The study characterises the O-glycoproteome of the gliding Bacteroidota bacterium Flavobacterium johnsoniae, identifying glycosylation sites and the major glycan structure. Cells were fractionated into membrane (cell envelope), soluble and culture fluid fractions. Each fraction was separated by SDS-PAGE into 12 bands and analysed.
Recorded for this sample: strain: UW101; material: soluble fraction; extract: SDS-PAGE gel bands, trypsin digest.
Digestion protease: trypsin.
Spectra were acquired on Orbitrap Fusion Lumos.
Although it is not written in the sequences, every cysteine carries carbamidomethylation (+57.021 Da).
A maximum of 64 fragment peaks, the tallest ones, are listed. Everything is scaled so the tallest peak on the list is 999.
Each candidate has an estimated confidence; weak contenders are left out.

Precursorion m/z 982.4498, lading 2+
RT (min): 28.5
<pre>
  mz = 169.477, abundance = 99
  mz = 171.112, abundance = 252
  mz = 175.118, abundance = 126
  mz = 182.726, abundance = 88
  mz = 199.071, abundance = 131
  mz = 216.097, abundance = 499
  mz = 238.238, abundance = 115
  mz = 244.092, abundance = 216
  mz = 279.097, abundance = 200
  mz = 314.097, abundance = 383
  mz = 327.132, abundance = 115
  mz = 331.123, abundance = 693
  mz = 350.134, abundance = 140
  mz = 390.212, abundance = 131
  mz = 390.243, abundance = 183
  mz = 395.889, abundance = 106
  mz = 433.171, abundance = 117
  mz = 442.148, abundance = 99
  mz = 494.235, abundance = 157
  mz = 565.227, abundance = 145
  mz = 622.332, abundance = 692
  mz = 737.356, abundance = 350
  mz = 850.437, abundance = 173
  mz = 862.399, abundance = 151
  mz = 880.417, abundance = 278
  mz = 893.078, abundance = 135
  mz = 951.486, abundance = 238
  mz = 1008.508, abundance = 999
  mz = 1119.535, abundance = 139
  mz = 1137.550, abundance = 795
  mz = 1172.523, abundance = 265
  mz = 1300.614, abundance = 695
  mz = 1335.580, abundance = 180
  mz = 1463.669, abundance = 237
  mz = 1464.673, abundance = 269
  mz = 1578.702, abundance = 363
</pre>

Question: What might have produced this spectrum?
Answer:
* AVSQDYYEGTIDMTSRK: secure

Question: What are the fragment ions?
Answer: 171.112 = b2+; 216.097 = int(SQ); 244.092 = int(QD); 279.097 = int(DY); 327.132 = int(YY); 331.123 = int(SQD); 350.134 = int(YEG); 390.243 = y3+; 622.332 = y5+; 737.356 = y6+; 850.437 = y7+; 951.486 = y8+; 1008.508 = y9+; 1119.535 = y10-H2O+; 1137.550 = y10+; 1300.614 = y11+; 1463.669 = y12+; 1464.673 = y12+ isotope; 1578.702 = y13+